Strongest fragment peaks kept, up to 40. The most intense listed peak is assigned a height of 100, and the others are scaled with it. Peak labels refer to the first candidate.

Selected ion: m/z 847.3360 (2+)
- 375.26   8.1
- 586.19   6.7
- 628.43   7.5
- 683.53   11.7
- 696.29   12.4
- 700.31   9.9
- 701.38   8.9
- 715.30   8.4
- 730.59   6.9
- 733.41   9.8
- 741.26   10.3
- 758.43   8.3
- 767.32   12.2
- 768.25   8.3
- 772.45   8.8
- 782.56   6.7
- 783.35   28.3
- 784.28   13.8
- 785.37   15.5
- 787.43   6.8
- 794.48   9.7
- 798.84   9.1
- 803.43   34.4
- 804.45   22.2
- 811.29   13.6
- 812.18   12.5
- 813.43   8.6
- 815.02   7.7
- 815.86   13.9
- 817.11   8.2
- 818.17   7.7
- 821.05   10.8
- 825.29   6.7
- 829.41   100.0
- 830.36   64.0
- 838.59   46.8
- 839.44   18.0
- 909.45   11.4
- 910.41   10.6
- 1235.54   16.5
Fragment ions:
696.29 → y5
767.32 → y6 or b6-H2O
785.37 → b6
838.59 → parent-H2O++
909.45 → y8
Peptide matches:
1. ESEEYM(+15.99)AAADEYNR (prob. 90%)
PTMs: oxidation on M6; Elemental formula: C69H100N18O30S; Mass error: +0.1 ppm; Explained intensity: 15%; Bond coverage: 2 of 13; Measured neutral mass: 1692.657 Da; Specificity: one end was not made by the enzyme; Residues the ladder does not order: E1-M6, D10-R14

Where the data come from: Sample details: run type: standard; material: synthetic tryptic peptide pool. MS instrument: Orbitrap Fusion ETD | fragmentation: CID. The fragment scans are low resolution (about ±0.5 m/z). No biological sample was used; the peptides were synthesised.